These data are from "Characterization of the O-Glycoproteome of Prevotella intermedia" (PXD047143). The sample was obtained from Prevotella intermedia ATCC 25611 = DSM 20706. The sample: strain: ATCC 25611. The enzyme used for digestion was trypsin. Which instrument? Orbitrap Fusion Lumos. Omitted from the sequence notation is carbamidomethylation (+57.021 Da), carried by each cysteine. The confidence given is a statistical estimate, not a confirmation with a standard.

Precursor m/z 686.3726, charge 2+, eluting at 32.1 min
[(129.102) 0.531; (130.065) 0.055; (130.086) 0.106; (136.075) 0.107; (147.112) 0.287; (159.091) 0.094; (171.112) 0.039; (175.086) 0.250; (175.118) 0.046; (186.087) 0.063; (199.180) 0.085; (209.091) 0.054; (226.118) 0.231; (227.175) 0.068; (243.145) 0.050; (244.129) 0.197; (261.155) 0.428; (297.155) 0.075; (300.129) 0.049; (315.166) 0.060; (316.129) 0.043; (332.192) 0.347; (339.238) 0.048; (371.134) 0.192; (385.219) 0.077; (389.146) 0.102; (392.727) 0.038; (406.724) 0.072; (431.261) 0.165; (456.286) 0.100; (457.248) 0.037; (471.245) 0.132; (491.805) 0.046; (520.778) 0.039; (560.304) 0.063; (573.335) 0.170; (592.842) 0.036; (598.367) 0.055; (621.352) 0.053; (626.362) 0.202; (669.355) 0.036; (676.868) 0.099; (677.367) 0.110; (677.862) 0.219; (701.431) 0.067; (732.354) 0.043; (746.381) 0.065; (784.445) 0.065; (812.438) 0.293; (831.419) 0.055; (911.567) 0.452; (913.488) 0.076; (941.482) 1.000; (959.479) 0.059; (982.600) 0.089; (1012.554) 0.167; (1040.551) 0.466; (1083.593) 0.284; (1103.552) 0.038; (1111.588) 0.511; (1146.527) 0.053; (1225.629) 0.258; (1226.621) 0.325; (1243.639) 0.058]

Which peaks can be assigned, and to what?
y1-H2O	129.102
y1-NH3	130.086
y1	147.112
imm. W	159.091
internal-VA	171.112
internal-AN	186.087
y2-H2O	243.145
y2-NH3	244.129
y2	261.155
y3-NH3	315.166
internal-WE	316.129
y3	332.192
b3	385.219
b6 2+	406.724
y4	431.261
b7 2+	471.245
b8 2+	520.778
y5	560.304
a5	598.367
b5	626.362
prec-H2O 2+	677.367
prec-NH3 2+	677.862
y6	746.381
a6	784.445
b6	812.438
a7	913.488
b7	941.482
a8	1012.554
b8	1040.551
a9	1083.593
b9	1111.588
b10	1225.629

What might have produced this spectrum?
{"LRDQLWEVANK": "99%"}

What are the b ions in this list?
b3, b5, b6, b7, b8, b9 and b10.

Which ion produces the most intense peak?
Ion: b7. m/z: 941.482. Corresponds to the first 7 residues (LRDQLWE), charge 1+.

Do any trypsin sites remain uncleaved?
The chain stayed uncut after R2, which makes 1.

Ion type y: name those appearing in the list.
y1, y2, y3, y4, y5 and y6.